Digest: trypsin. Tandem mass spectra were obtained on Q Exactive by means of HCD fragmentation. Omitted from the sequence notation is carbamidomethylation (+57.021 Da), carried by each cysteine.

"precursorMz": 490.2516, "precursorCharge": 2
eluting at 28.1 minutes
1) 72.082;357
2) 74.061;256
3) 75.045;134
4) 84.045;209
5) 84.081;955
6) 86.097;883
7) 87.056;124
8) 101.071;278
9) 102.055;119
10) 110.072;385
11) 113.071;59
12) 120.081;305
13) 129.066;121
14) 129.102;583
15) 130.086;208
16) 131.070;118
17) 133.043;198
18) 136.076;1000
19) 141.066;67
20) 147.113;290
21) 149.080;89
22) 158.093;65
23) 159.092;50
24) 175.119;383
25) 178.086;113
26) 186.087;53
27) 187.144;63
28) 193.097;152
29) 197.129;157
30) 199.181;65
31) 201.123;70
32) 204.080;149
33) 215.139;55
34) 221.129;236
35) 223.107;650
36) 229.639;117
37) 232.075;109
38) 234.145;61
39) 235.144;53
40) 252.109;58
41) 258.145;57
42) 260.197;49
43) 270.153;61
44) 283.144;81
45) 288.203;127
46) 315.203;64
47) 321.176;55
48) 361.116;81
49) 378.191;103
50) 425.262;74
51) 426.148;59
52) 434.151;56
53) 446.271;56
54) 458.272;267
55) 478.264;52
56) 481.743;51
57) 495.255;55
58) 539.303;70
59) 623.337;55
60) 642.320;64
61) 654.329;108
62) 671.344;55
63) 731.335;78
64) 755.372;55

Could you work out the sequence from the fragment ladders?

Given a precursor m/z of 490.2516 and a charge of 2+, the neutral mass equals 978.489 Da.

The y-ion series, read from the C-terminus, with a start of 19.018 (water plus a proton):
y1 175.119: +156.101 = R
y2 288.203: +113.084 = L/I
y3 425.262: +137.059 = H
y4 539.303: +114.041 = N
y5 654.329: +115.026 = D
y6 755.372: +101.043 = T
Difference between MH+ and the last y ion: 224.12 = an unread stretch

What the steps support is <224.12>TDNHLR; they leave the rest open. Mass does not tell L from I, so L stands for either.

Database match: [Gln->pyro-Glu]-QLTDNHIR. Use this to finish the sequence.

- [Gln->pyro-Glu]-QL: calculated 224.116, observed 224.12
The peptide's calculated mass is 978.488 Da.

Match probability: 99%
Ions assigned: 86.097 [immonium L/I]; 110.072 [immonium H]; 175.119 [y1]; 101.071 [immonium Q]; 74.061 [immonium T]; 84.045 [a1]; 197.129 [a2]; 288.203 [y2]; 87.056 [immonium N]; 654.329 [y5]; 378.191 [y6++]; 425.262 [y3]; 539.303 [y4]; 158.093 [y1-NH3]; 270.153 [y4++]; 755.372 [y6]; 481.743 [precursor-NH3++]